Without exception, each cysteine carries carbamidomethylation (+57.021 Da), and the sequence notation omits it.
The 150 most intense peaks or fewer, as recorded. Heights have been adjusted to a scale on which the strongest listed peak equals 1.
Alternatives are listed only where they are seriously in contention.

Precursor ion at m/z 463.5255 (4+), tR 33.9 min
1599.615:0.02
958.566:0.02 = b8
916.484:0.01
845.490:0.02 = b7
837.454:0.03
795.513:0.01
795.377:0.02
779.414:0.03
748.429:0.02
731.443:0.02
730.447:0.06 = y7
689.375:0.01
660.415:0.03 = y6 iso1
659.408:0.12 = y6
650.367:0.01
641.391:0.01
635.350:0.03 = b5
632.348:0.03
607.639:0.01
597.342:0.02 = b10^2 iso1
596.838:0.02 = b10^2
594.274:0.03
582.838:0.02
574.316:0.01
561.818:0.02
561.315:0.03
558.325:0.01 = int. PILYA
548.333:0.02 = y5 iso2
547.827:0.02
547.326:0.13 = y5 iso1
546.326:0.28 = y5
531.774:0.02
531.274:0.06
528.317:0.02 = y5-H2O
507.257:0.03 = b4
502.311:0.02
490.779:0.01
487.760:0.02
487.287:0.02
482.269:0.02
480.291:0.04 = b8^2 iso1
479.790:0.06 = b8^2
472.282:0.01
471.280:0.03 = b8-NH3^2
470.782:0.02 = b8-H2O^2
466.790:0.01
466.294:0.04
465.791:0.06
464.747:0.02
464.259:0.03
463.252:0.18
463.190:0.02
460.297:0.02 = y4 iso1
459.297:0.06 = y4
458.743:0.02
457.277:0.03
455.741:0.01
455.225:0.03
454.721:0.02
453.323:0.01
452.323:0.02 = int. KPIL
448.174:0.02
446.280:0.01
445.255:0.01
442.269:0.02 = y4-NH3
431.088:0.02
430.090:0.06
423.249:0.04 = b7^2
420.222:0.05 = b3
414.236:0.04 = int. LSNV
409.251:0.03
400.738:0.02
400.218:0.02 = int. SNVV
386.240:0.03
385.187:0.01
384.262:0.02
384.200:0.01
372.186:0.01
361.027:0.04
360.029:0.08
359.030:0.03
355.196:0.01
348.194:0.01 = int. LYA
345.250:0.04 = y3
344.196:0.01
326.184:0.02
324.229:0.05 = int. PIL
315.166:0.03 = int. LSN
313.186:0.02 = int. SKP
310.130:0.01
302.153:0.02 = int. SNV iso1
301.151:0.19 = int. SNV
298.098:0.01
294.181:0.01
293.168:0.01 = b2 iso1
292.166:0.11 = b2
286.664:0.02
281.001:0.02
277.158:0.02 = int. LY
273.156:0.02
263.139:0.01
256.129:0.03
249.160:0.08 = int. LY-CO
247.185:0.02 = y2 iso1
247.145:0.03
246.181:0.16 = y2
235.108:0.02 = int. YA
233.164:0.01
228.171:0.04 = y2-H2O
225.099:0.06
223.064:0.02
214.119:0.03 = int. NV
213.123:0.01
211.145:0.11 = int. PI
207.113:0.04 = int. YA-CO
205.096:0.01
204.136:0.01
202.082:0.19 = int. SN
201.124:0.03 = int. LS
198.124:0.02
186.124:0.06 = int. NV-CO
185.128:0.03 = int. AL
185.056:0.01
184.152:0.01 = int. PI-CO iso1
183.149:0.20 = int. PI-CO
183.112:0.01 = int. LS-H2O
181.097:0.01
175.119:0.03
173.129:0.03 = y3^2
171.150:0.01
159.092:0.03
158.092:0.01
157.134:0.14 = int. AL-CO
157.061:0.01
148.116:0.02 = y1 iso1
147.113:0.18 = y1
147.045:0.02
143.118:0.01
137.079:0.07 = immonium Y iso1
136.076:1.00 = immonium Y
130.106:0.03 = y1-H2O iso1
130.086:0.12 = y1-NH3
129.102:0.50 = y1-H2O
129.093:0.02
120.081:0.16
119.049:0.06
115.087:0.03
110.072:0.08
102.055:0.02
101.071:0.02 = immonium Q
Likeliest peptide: YKQSKPILYALSNVVK
Match confidence: very high
Molecular formula: C87H143N21O23
Mass error: +3.4 ppm
Matched intensity: 67%
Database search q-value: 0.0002
Precursor neutral mass: 1850.073 Da
Residues whose order the peaks leave open: Y1-K2, P6-I7

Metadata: Organism: Salmo salar. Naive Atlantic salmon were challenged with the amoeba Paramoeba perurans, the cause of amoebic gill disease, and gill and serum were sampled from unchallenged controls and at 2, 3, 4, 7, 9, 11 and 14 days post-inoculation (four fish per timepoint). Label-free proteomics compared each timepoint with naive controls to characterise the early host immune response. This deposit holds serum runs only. Conditions of this sample: material: blood serum. Proteins were cut into peptides with trypsin. Run on Q Exactive, fragmented with HCD.